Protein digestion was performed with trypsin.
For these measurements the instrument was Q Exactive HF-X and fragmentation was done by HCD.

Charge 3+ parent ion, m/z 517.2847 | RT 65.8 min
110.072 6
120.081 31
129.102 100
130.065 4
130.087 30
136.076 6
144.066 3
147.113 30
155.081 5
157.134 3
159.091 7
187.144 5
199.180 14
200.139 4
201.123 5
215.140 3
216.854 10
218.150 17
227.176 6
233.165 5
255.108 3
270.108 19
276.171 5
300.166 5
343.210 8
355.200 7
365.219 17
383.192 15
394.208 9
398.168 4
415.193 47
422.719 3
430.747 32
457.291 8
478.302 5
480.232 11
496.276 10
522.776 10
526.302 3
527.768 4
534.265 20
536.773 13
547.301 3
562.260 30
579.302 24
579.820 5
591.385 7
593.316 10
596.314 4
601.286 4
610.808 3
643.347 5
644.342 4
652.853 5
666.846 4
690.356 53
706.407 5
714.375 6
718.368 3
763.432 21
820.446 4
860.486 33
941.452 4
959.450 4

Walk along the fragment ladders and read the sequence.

The precursor m/z of 517.2847 at charge 3+ translates to a neutral mass of 1548.832 Da.

The y series is read from the C-terminus and starts from water plus a proton (19.018):
y1 147.113: +128.095 = K
y2 218.150: +71.037 = A
y3 365.219: +147.069 = F
y4 478.302: +113.083 = L/I
y5 591.385: +113.083 = L/I
y6 706.407: +115.022 = D
y7 763.432: +57.025 = G
y8 860.486: +97.054 = P
The last y ion falls 689.35 short of MH+, which corresponds to a gap that this step does not resolve

The b-ion series, read from the N-terminus, with a start of 1.007 (one proton):
b1 144.066: +143.059 = T with the terminal +42.01
b2 300.166: +156.100 = R
b3 415.193: +115.027 = D
b4 562.260: +147.067 = F
b5 690.356: +128.096 = K
b 959.450: +269.094 = a gap that this step does not resolve

Assigned peptide [Acetyl]-TRDFKPGDLIFAK, theoretical mass 1548.830 Da. Note that the steps do not separate L from I.

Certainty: 99%
Peak labels:
120.08,imm F
129.10,y(1)-H2O
130.09,y(1)-NH3
144.07,b(1)
147.11,y(1)
155.08,internal PG
199.18,internal LI-CO
200.14,y(2)-H2O
201.12,y(2)-NH3
218.15,y(2)
227.18,internal LI
270.11,internal PGD
276.17,internal FK
300.17,b(2)
365.22,y(3)
383.19,internal PGDL
394.21,b(6)²⁺
398.17,b(3)-NH3
415.19,b(3)
422.72,b(7)²⁺
430.75,y(8)²⁺
478.30,y(4)
480.23,b(8)²⁺
496.28,internal PGDLI
527.77,b(9)-H2O²⁺
534.27,a(4)
536.77,b(9)²⁺
547.30,internal RDFK
562.26,b(4)
591.39,y(5)
593.32,b(10)²⁺
643.35,internal PGDLIF
666.85,b(11)²⁺
690.36,b(5)
706.41,y(6)
763.43,y(7)
860.49,y(8)
941.45,b(8)-H2O
959.45,b(8)